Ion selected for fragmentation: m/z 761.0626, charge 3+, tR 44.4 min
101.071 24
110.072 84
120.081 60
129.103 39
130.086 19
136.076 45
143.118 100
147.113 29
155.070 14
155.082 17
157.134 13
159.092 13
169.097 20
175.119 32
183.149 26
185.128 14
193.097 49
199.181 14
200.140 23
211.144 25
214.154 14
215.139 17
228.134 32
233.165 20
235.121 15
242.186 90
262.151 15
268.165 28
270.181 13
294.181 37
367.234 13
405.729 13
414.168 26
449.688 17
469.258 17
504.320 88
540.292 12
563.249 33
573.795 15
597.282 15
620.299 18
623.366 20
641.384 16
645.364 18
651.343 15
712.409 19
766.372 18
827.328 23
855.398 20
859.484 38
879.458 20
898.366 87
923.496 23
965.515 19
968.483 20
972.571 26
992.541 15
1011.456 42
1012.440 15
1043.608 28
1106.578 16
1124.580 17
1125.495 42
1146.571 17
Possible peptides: {"YPH[Carbamidomethyl]AADDALNLALFAHPIFK": "45%", "[Carbamidomethyl]-YPHAADDALNLALFAHPIFK": "15%", "anything else": "40%"}
Observed mass: 2280.166 Da
Fragment assignments, assuming the first: y4+ at 504.32; b8+ at 898.37; Imm-H at 110.07; Imm-F at 120.08; Imm-Y at 136.08; b9+ at 1011.46; b10+ at 1125.50; y1-H2O+ at 129.10; y7+ at 859.48; y2+ at 294.18; b10++ at 563.25; LN internal at 228.13; y1+ at 147.11; y9+ at 1043.61; y8+ at 972.57; b7++ at 414.17; PI-CO internal at 183.15; PI internal at 211.14; LN-CO internal at 200.14; b7+ at 827.33; y6+ at 712.41; y1-NH3+ at 130.09; LFAH internal at 469.26; b8++ at 449.69; y5+ at 641.38; b5+ at 597.28; HP internal at 235.12; AL internal at 185.13; AL-CO internal at 157.13

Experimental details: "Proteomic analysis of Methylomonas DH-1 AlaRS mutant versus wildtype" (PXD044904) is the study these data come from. The material is from Methylomonas sp. The study asks why a single-point mutation (L219M) in alanyl-tRNA synthetase raises lactate tolerance in the methanotroph Methylomonas sp. DH-1. Whole-cell proteomes of strains carrying wild-type AlaRS or AlaRS L219M were compared under normal growth and lactate stress. The peptides result from digestion with trypsin. Peptides were fragmented with HCD and the spectra were recorded on Q Exactive Plus.